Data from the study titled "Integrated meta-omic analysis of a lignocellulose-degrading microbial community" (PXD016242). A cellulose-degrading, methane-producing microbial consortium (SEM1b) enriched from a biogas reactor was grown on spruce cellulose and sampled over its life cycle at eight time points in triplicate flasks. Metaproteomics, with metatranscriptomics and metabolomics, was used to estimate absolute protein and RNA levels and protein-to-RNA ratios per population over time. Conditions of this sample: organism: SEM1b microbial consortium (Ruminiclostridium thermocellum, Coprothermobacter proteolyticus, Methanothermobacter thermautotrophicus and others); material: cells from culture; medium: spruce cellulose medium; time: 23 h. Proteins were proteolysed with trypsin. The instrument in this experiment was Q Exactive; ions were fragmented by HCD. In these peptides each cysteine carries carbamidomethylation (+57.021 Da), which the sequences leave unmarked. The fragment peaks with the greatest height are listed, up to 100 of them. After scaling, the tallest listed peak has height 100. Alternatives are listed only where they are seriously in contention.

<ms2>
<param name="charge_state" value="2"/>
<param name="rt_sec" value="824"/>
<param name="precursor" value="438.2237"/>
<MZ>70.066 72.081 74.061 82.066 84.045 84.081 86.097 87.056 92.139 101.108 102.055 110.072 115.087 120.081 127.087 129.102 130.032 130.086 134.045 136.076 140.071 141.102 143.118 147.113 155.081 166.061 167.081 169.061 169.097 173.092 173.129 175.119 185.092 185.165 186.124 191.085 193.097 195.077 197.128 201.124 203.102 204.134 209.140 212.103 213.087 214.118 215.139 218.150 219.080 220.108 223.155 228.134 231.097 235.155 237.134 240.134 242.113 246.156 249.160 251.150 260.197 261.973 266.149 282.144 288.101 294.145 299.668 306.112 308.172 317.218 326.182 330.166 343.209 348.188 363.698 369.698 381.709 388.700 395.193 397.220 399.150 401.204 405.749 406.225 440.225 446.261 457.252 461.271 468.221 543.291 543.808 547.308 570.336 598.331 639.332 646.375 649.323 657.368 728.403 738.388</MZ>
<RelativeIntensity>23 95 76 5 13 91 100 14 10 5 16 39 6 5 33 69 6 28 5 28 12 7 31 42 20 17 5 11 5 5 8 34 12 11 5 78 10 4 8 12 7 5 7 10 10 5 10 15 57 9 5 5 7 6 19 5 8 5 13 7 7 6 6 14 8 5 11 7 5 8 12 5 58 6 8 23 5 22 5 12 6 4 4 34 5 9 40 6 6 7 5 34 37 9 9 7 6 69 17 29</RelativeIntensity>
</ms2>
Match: M(+15.99)ASLNPAR (very high, 99%)
Precursor error: -0.3 ppm | Intensity explained: 35% | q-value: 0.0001 | Neutral mass: 874.433 Da
Peak assignments: imm P = 70.07, imm L/I = 86.10, imm N = 87.06, b2-CH4SO = 155.08, y1 = 175.12, a2 = 191.09, b2 = 219.08, b3-CH4SO = 242.11, y2 = 246.16, b3-H2O = 288.10, b3 = 306.11, y3-NH3 = 326.18, y3 = 343.21, p-CH4SO^2+ = 406.23, y4-NH3 = 440.23, y4 = 457.25, y5 = 570.34, y6 = 657.37, y7 = 728.40